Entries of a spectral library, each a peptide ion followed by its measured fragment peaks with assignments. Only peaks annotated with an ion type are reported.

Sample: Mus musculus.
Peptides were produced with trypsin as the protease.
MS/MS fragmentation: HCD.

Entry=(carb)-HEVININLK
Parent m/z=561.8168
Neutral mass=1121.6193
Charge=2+
Peak;mass/charge;height %;annotation
1;102.055;3.41;Imm-E
2;110.072;100.00;Imm-H
3;129.102;45.29;y1-H2O
4;130.087;24.43;y1-NH3
5;147.113;48.28;y1
6;153.077;61.47;a1
7;181.072;61.53;b1
8;200.139;14.65;IN-CO internal
9;228.134;47.73;IN internal
10;260.197;37.08;y2
11;310.114;37.46;b2
12;327.203;14.36;VIN internal
13;341.218;15.73;INI internal
14;342.178;15.80;NIN internal
15;357.214;20.79;y3-NH3
16;374.239;36.44;y3
17;409.183;11.72;b3
18;455.262;15.42;ININ internal
19;456.246;3.99;EVIN internal
20;487.325;15.60;y4
21;522.268;6.88;b4
22;584.340;6.17;y5-NH3
23;601.367;38.13;y5
24;619.284;23.20;b5-NH3
25;636.312;14.97;b5
26;697.428;5.64;y6-NH3
27;714.451;76.19;y6
28;732.367;11.90;b6-NH3
29;749.394;3.61;b6
30;813.520;42.55;y7
31;942.561;38.07;y8
Assignment confidence: 90%

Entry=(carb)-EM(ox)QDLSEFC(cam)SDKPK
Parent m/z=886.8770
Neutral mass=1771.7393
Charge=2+
Peak;mass/charge;height %;annotation
1;101.072;8.94;Imm-Q
2;129.102;26.20;y1-H2O
3;147.113;13.99;y1
4;173.056;27.71;b1
5;226.155;25.15;y2-H2O
6;244.093;11.35;QD internal
7;244.166;62.99;y2
8;256.093;11.93;b2-CH4SO
9;276.102;27.34;M(ox)Q internal
10;302.082;8.40;b2-H2O
11;320.091;38.06;b2
12;372.261;30.88;y3
13;391.128;47.27;M(ox)QD internal
14;510.167;10.27;FC(cam)SD internal
15;546.150;13.05;b4-NH3
16;563.177;43.24;b4
17;574.322;12.04;y5
18;734.351;28.34;y6
19;881.417;44.41;y7
20;1010.454;14.66;y8
21;1097.495;100.00;y9
22;1210.579;27.20;y10
23;1325.604;40.45;y11
24;1453.658;9.53;y12
Assignment confidence: 90%